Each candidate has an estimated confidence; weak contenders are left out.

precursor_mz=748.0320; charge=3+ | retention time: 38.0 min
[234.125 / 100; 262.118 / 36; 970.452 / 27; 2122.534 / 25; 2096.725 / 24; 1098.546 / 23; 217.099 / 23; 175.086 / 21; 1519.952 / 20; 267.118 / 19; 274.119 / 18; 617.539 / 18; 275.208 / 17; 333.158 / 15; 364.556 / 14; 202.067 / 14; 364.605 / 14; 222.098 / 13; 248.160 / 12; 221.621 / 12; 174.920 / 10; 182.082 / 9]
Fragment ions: a2+ at 234.125, b2+ at 262.118, y2+ at 275.208, b3+ at 333.158, y9+ at 970.452, y10+ at 1098.546
Best match: NFATSLYSM(+15.99)IKGDTSGDYKK (0.90)
Calculated monoisotopic mass: 2241.0623 Da; Precursor mass error: +5.3 ppm; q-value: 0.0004; Protein: Annexin A5 (ANXA5, P08758); Location: 291-310; Taxon: Homo sapiens; Observed mass: 2241.074 Da; Residues whose order the peaks leave open: N1-F2, T4-I10, G12-Y18

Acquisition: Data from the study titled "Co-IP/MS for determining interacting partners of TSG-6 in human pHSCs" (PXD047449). This sample is of Homo sapiens origin. Sample details: material: primary hepatic stellate cells; treatment: recombinant His-tagged TSG-6; time: 2 h; extract: anti-His tag co-immunoprecipitation. The protease used was trypsin. Instrument = Orbitrap Fusion; fragmentation = HCD.